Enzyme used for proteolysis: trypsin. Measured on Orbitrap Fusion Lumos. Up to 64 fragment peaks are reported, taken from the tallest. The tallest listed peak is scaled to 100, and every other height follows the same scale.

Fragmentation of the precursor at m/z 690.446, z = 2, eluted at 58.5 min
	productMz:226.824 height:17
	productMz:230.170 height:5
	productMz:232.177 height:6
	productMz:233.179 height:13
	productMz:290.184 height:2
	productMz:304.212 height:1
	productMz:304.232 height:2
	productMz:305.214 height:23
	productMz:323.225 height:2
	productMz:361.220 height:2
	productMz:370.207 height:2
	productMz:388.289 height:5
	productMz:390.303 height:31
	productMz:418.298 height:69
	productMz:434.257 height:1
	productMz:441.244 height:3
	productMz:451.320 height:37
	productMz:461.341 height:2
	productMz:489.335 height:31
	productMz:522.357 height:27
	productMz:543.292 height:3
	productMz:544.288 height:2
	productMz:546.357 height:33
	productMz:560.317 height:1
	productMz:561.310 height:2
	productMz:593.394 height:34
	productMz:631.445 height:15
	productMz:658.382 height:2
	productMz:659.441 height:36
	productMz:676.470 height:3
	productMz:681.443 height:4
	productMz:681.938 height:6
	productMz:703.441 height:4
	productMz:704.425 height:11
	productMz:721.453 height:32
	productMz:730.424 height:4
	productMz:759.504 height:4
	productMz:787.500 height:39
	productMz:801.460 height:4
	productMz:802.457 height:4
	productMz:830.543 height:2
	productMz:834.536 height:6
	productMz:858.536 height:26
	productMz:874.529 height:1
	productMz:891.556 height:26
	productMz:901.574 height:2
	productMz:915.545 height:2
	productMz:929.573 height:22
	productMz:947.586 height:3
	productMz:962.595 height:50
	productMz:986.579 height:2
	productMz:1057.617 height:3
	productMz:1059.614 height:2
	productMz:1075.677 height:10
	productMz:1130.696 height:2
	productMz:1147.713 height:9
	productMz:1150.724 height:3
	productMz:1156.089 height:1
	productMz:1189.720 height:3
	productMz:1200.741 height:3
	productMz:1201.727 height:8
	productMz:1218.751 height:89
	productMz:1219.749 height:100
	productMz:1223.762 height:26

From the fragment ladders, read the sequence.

Precursor (2+) at m/z 690.446: neutral mass 1378.877 Da.

For the y series, read from the C-terminus and start from water plus a proton (19.018):
y1 451.320: +432.302 = K(+304.21)
y2 522.357: +71.037 = A
y3 593.394: +71.037 = A
y4 721.453: +128.059 = Q
y5 834.536: +113.083 = L/I
y6 891.556: +57.020 = G
y7 962.595: +71.039 = A
Subtracting the last y ion from MH+: 417.29 = L/I with the terminal +304.21

b ladder, starting at 1.007 for a proton, read from the N-terminus:
b1 418.298: +417.291 = L/I with the terminal +304.21
b2 489.335: +71.037 = A
b3 546.357: +57.022 = G
b4 659.441: +113.084 = L/I
b5 787.500: +128.059 = Q
b6 858.536: +71.036 = A
b7 929.573: +71.037 = A
Step from the last b ion to MH+ less water: 432.30 = K(+304.21)

Match: [+304.2071]-IAGIQAAK[+304.2071], calculated mass 1378.879 Da. Telling L from I takes more than these masses.

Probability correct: 0.99
Explained peaks:
418.298  b1
962.595  y7
787.500  b5
451.320  y1
659.441  b4
593.394  y3
546.357  b3
721.453  y4
489.335  b2
390.303  a1
522.357  y2
891.556  y6
858.536  b6
305.214  whole tag
929.573  b7
631.445  a4
704.425  y4-NH3
834.536  y5
681.938  parent-NH3^2
703.441  y4-H2O
759.504  a5
681.443  parent-H2O^2
830.543  a6
461.341  a2
901.574  a7
370.207  int(AGIQ)
874.529  y6-NH3